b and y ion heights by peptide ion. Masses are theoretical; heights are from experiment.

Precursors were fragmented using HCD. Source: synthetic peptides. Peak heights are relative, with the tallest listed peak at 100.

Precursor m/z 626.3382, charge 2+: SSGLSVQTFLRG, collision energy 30
- 175.071,"9" (b2)
- 232.093,"31" (b3)
- 232.140,"10" (y2)
- 345.177,"13" (b4)
- 345.224,"7" (y3)
- 361.203,"1" (y6^2+)
- 410.737,"1" (y7^2+)
- 432.209,"7" (b5)
- 492.293,"12" (y4)
- 531.277,"3" (b6)
- 593.341,"32" (y5)
- 659.336,"1" (b7)
- 721.399,"69" (y6)
- 820.468,"43" (y7)
- 907.500,"100" (y8)
- 1020.584,"6" (y9)
- 1077.605,"15" (y10)

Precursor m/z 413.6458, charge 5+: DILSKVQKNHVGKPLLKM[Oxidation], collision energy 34
- 166.053,"100" (y1)
- 229.118,"46" (b2)
- 294.148,"56" (y2)
- 309.188,"74" (y5^2+)
- 401.746,"7" (y7^2+)
- 407.232,"51" (y3)
- 451.281,"18" (y8^2+)
- 470.275,"10" (y12^3+)
- 503.297,"38" (y13^3+)
- 519.810,"17" (y9^2+)
- 520.316,"38" (y4)
- 545.996,"20" (y14^3+)
- 575.006,"68" (y15^3+)
- 576.832,"8" (y10^2+)
- 617.369,"81" (y5)
- 640.879,"14" (y11^2+)
- 704.908,"22" (y12^2+)
- 754.443,"30" (y13^2+)
- 802.486,"29" (y7)
- 901.554,"7" (y8)

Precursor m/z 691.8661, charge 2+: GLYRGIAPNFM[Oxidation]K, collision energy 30
- 147.113,"28" (y1)
- 171.113,"2" (b2)
- 294.148,"28" (y2)
- 414.740,"5" (b8^2+)
- 441.217,"14" (y3)
- 447.231,"3" (y8^2+)
- 471.761,"13" (b9^2+)
- 490.277,"10" (b4)
- 545.296,"22" (b10^2+)
- 547.299,"2" (b5)
- 555.260,"3" (y4)
- 606.813,"3" (y10^2+)
- 618.813,"4" (b11^2+)
- 652.312,"33" (y5)
- 723.349,"12" (y6)
- 731.420,"100" (b7)
- 828.473,"4" (b8)
- 893.455,"5" (y8)
- 942.516,"58" (b9)
- 1089.584,"43" (b10)
- 1236.619,"16" (b11)

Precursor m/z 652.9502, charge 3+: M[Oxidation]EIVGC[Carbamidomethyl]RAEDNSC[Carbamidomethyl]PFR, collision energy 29
- 175.119,"4" (y1)
- 277.085,"22" (b2)
- 390.169,"21" (b3)
- 419.240,"5" (y3)
- 489.238,"2" (b4)
- 579.271,"2" (y4)
- 626.280,"3" (y10^2+)
- 666.303,"2" (y5)
- 706.290,"6" (b6)
- 734.806,"66" (y12^2+)
- 780.346,"10" (y6)
- 784.341,"100" (y13^2+)
- 840.883,"59" (y14^2+)
- 895.373,"4" (y7)
- 905.404,"14" (y15^2+)
- 1095.452,"1" (y9)

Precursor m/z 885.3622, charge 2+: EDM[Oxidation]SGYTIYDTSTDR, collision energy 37
- 175.119,"50" (y1)
- 245.077,"10" (b2)
- 290.146,"6" (y2)
- 391.194,"5" (y3)
- 392.112,"13" (b3)
- 478.226,"18" (y4)
- 536.166,"3" (b5)
- 579.273,"93" (y5)
- 694.300,"37" (y6)
- 699.229,"1" (b6)
- 857.364,"100" (y7)
- 970.448,"52" (y8)
- 1071.495,"92" (y9)
- 1234.559,"22" (y10)
- 1291.580,"26" (y11)
- 1378.612,"22" (y12)

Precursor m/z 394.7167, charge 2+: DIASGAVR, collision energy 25
- 175.119,"3" (y1)
- 229.118,"36" (b2)
- 280.661,"1" (y6^2+)
- 300.155,"6" (b3)
- 345.224,"1" (y3)
- 402.246,"12" (y4)
- 489.278,"32" (y5)
- 560.315,"100" (y6)

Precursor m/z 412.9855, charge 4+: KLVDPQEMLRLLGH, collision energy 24
- 156.077,"23" (y1)
- 213.098,"10" (y2)
- 228.644,"1" (b4^2+)
- 242.186,"5" (b2)
- 277.171,"2" (b5^2+)
- 298.187,"2" (y5^2+)
- 326.182,"2" (y3)
- 341.200,"2" (b6^2+)
- 341.255,"19" (b3)
- 354.729,"8" (y6^2+)
- 398.553,"56" (y10^3+)
- 404.225,"8" (b10^3+)
- 405.721,"1" (b7^2+)
- 420.250,"36" (y7^2+)
- 436.896,"2" (y11^3+)
- 439.266,"10" (y4)
- 456.282,"79" (b4)
- 484.771,"100" (y8^2+)
- 548.800,"12" (y9^2+)
- 553.334,"4" (b5)
- 597.327,"7" (y10^2+)
- 681.393,"5" (b6)
- 708.452,"2" (y6)

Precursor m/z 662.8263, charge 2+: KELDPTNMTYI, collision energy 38
- 132.102,"44" (y1)
- 258.145,"9" (b2)
- 295.165,"57" (y2)
- 371.229,"19" (b3)
- 399.703,"7" (b7^2+)
- 486.256,"100" (b4)
- 684.356,"25" (b6)
- 798.399,"68" (b7)
- 929.440,"21" (b8)
- 1030.487,"17" (b9)

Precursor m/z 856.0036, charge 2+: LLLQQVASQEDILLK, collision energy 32
- 147.113,"44" (y1)
- 227.175,"98" (b2)
- 260.197,"21" (y2)
- 340.259,"19" (b3)
- 373.281,"24" (y3)
- 468.318,"15" (b4)
- 486.365,"19" (y4)
- 596.377,"13" (b5)
- 601.392,"13" (y5)
- 695.445,"8" (b6)
- 730.435,"16" (y6)
- 766.482,"5" (b7)
- 858.493,"20" (y7)
- 945.525,"64" (y8)
- 1016.562,"100" (y9)
- 1115.631,"59" (y10)
- 1225.642,"13" (b11)
- 1243.689,"29" (y11)
- 1371.748,"13" (y12)
- 1484.832,"12" (y13)

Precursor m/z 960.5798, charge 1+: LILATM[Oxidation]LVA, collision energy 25
- 227.175,"5" (b2)
- 340.259,"8" (b3)
- 411.297,"10" (b4)
- 449.243,"13" (y4)
- 512.344,"15" (b5)
- 550.291,"18" (y5)
- 621.328,"7" (y6)
- 659.380,"95" (b6)
- 734.412,"16" (y7)
- 772.464,"100" (b7)
- 871.532,"95" (b8)

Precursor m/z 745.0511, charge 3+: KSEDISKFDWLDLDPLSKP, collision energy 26
- 116.071,"35" (y1)
- 173.092,"5" (b3^2+)
- 216.134,"60" (b2)
- 244.166,"15" (y2)
- 525.759,"20" (b9^2+)
- 541.334,"50" (y5)
- 573.288,"15" (b5)
- 618.798,"10" (b10^2+)
- 656.361,"5" (y6)
- 660.320,"10" (b6)
- 675.340,"20" (b11^2+)
- 732.854,"25" (b12^2+)
- 769.445,"10" (y7)
- 788.415,"10" (b7)
- 789.396,"15" (b13^2+)
- 846.909,"100" (b14^2+)
- 884.472,"25" (y8)
- 895.436,"15" (b15^2+)
- 951.978,"40" (b16^2+)
- 995.494,"40" (b17^2+)
- 997.556,"15" (y9)
- 1050.510,"10" (b9)
- 1053.026,"20" (y18^2+)
- 1059.541,"25" (b18^2+)